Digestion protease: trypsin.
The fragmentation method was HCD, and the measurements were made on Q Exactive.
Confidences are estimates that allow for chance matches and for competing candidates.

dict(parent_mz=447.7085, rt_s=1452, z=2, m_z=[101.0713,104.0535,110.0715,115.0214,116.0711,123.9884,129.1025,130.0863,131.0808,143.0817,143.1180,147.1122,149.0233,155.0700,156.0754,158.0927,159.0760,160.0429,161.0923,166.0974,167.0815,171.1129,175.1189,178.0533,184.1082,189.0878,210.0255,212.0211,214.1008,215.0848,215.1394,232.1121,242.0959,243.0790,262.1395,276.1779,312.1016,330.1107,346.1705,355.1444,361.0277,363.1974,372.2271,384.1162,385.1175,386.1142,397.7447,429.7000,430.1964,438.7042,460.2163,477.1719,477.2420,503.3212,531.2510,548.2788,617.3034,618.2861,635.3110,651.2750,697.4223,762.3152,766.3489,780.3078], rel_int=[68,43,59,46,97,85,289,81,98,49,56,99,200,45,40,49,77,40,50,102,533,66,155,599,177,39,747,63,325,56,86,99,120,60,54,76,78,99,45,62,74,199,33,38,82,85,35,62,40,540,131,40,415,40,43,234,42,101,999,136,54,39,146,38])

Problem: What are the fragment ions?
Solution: 175.12 is y1+, 363.20 is y3+, 477.24 is y4+, 548.28 is y5+, 635.31 is y6+, 766.35 is y7+, 158.09 is y1-NH3+, 346.17 is y3-NH3+, 460.22 is y4-NH3+, 531.25 is y5-NH3+, 617.30 is y6-H2O+, 618.29 is y6-NH3+, 242.10 is b2-H2O+, 243.08 is b2-NH3+, 330.11 is b3-NH3+, 101.07 is a1+, 232.11 is a2+, 438.70 is p-H2O++, 131.08 is internal SA-CO, 159.08 is internal SA, 161.09 is internal ST-CO, 189.09 is internal ST, 104.05 is immonium M

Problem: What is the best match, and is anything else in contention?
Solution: QMSANSTR
Certainty: near certain

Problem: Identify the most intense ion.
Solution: The peak at m/z 635.3110 belongs to y6+, i.e. the last 6 residues (SANSTR), charge 1+.

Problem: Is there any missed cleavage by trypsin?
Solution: No, none.

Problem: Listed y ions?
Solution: y1, y3, y4, y5, y6 and y7.

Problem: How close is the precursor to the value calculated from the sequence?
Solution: Calculated m/z 447.7085 implies an error of -0.1 ppm.